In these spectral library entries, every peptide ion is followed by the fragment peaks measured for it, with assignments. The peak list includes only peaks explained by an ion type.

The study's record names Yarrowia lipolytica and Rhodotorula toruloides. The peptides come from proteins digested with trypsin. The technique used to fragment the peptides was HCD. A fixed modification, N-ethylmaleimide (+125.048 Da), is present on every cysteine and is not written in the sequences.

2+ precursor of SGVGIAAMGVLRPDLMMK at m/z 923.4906
mass=129.101; relInt=8; id=y1-H2O,
mass=147.111; relInt=21; id=y1,
mass=242.148; relInt=9; id=int. GIA,
mass=278.153; relInt=20; id=y2,
mass=301.149; relInt=32; id=b4,
mass=386.240; relInt=27; id=a5,
mass=409.198; relInt=10; id=y3,
mass=414.233; relInt=14; id=b5,
mass=457.277; relInt=9; id=a6,
mass=467.259; relInt=8; id=b6-H2O,
mass=485.267; relInt=10; id=b6,
mass=522.276; relInt=24; id=y4,
mass=528.310; relInt=7; id=a7,
mass=556.311; relInt=9; id=b7,
mass=687.347; relInt=7; id=b8,
mass=716.879; relInt=14; id=y13²⁺,
mass=719.400; relInt=11; id=b15²⁺,
mass=734.359; relInt=24; id=y6,
mass=773.406; relInt=8; id=y14²⁺,
mass=801.930; relInt=31; id=y15²⁺,
mass=843.442; relInt=7; id=b10,
mass=890.453; relInt=19; id=y7,
mass=914.476; relInt=14; id=p-H2O²⁺,
mass=1003.534; relInt=21; id=y8,
mass=1102.596; relInt=15; id=y9,
mass=1112.628; relInt=28; id=b12,
mass=1159.633; relInt=65; id=y10,
mass=1290.677; relInt=65; id=y11,
mass=1324.717; relInt=25; id=b14,
mass=1361.710; relInt=70; id=y12,
mass=1432.749; relInt=100; id=y13,
mass=1545.841; relInt=9; id=y14,
mass=1568.818; relInt=23; id=b16,
mass=1602.866; relInt=10; id=y15
Match confidence: near certain, 99%

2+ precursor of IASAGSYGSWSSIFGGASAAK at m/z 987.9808
mass=130.086; relInt=3; id=y1-NH3,
mass=136.075; relInt=6; id=Imm-Y,
mass=147.112; relInt=8; id=y1,
mass=157.133; relInt=4; id=a2,
mass=159.075; relInt=3; id=int. AS,
mass=185.127; relInt=13; id=b2,
mass=216.098; relInt=4; id=int. SAG,
mass=218.149; relInt=10; id=y2,
mass=254.150; relInt=11; id=b3-H2O,
mass=272.160; relInt=12; id=b3,
mass=287.134; relInt=8; id=int. ASAG,
mass=289.186; relInt=11; id=y3,
mass=325.187; relInt=9; id=b4-H2O,
mass=343.195; relInt=5; id=b4,
mass=376.218; relInt=15; id=y4,
mass=400.216; relInt=5; id=b5,
mass=447.257; relInt=6; id=y5,
mass=469.239; relInt=13; id=b6-H2O,
mass=504.274; relInt=10; id=y6,
mass=561.298; relInt=41; id=y7,
mass=632.302; relInt=8; id=b7-H2O,
mass=650.315; relInt=7; id=b7,
mass=689.323; relInt=5; id=b8-H2O,
mass=708.365; relInt=70; id=y8,
mass=776.356; relInt=7; id=b9-H2O,
mass=821.453; relInt=14; id=y9,
mass=852.407; relInt=9; id=y18²⁺,
mass=895.926; relInt=9; id=y19²⁺,
mass=908.481; relInt=32; id=y10,
mass=962.435; relInt=9; id=b10-H2O,
mass=978.972; relInt=14; id=p-H2O²⁺,
mass=995.514; relInt=76; id=y11,
mass=1136.483; relInt=5; id=b12-H2O,
mass=1181.592; relInt=56; id=y12,
mass=1268.626; relInt=44; id=y13,
mass=1307.631; relInt=8; id=y14-H2O,
mass=1325.646; relInt=100; id=y14,
mass=1488.704; relInt=48; id=y15,
mass=1575.746; relInt=21; id=y16,
mass=1632.760; relInt=31; id=y17
Match confidence: near certain, 99%

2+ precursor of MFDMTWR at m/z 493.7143
mass=120.080; relInt=13; id=Imm-F,
mass=159.092; relInt=2; id=Imm-W,
mass=175.119; relInt=10; id=y1,
mass=235.109; relInt=2; id=int. FD-CO,
mass=251.121; relInt=61; id=a2,
mass=263.103; relInt=3; id=int. FD,
mass=279.116; relInt=8; id=b2,
mass=361.199; relInt=3; id=y2,
mass=394.145; relInt=9; id=b3,
mass=428.198; relInt=3; id=y6²⁺,
mass=462.247; relInt=10; id=y3,
mass=484.708; relInt=2; id=p-H2O²⁺,
mass=593.288; relInt=27; id=y4,
mass=708.315; relInt=100; id=y5,
mass=855.382; relInt=65; id=y6
Match confidence: near certain, 99%

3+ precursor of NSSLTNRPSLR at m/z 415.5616
mass=175.118; relInt=33; id=y1,
mass=202.082; relInt=10; id=b2,
mass=371.717; relInt=27; id=y6²⁺,
mass=422.243; relInt=88; id=y7²⁺,
mass=472.283; relInt=11; id=y4,
mass=478.786; relInt=79; id=y8²⁺,
mass=522.301; relInt=100; id=y9²⁺,
mass=565.816; relInt=53; id=y10²⁺
Match confidence: near certain, 99%

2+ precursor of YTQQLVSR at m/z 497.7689
mass=136.075; relInt=81; id=Imm-Y,
mass=158.093; relInt=2; id=y1-NH3,
mass=175.119; relInt=14; id=y1,
mass=212.103; relInt=5; id=int. TQ-H2O,
mass=230.113; relInt=7; id=int. TQ,
mass=237.123; relInt=44; id=a2,
mass=245.124; relInt=3; id=y2-NH3,
mass=247.107; relInt=11; id=b2-H2O,
mass=257.124; relInt=5; id=int. QQ,
mass=262.151; relInt=30; id=y2,
mass=265.118; relInt=17; id=b2,
mass=356.709; relInt=38; id=y6-H2O²⁺,
mass=357.202; relInt=5; id=y6-NH3²⁺,
mass=358.171; relInt=4; id=int. TQQ,
mass=361.219; relInt=30; id=y3,
mass=365.714; relInt=7; id=y6²⁺,
mass=375.167; relInt=9; id=b3-H2O,
mass=393.176; relInt=3; id=b3,
mass=407.724; relInt=6; id=y7-NH3²⁺,
mass=416.237; relInt=8; id=y7²⁺,
mass=474.304; relInt=43; id=y4,
mass=521.238; relInt=4; id=b4,
mass=584.354; relInt=4; id=y5-H2O,
mass=585.337; relInt=8; id=y5-NH3,
mass=602.362; relInt=74; id=y5,
mass=634.316; relInt=3; id=b5,
mass=712.410; relInt=5; id=y6-H2O,
mass=713.393; relInt=22; id=y6-NH3,
mass=730.420; relInt=100; id=y6,
mass=813.459; relInt=5; id=y7-H2O,
mass=814.437; relInt=6; id=y7-NH3,
mass=831.467; relInt=47; id=y7
Match confidence: near certain, 99%